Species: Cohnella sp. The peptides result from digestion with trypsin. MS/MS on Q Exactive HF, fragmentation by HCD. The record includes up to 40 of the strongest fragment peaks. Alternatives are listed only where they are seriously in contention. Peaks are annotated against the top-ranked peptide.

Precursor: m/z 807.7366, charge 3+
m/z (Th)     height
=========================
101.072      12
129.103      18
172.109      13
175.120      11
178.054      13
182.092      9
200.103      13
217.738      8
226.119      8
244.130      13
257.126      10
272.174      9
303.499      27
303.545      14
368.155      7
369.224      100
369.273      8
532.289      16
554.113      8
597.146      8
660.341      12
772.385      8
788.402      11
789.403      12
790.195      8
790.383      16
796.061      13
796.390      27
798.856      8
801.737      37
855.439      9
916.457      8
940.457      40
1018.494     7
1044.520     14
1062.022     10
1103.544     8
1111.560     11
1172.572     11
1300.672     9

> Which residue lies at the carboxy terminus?
Arginine, R.

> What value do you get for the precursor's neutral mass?
2420.188 Da, the result of (m/z minus 1.00728) times 3.

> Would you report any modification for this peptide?
No, none.

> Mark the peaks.
m/z 101.07: a1
m/z 172.11: a2
m/z 175.12: y1
m/z 182.09: b2-18
m/z 200.10: b2
m/z 244.13: internal DK
m/z 257.13: internal QQ
m/z 272.17: y2
m/z 369.22: y3
m/z 532.29: y4
m/z 660.34: y5
m/z 788.40: y6
m/z 801.74: precursor-18^3
m/z 916.46: y7
m/z 940.46: y15^2
m/z 1018.49: b17-17^2
m/z 1044.52: y8
m/z 1062.02: y17^2
m/z 1103.54: b10-18
m/z 1111.56: y18^2
m/z 1172.57: y9

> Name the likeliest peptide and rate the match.
QAVDKPPEQQQQQQQQYPPR, 99%

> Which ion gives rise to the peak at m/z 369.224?
The identity of the m/z 369.224 peak is y3: the last 3 residues (PPR), charge 1+.

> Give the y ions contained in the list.
y1, y2, y3, y4, y5, y6, y7, y8, y9, y15, y17 and y18.

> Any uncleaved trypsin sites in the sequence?
Missed cleavages: none.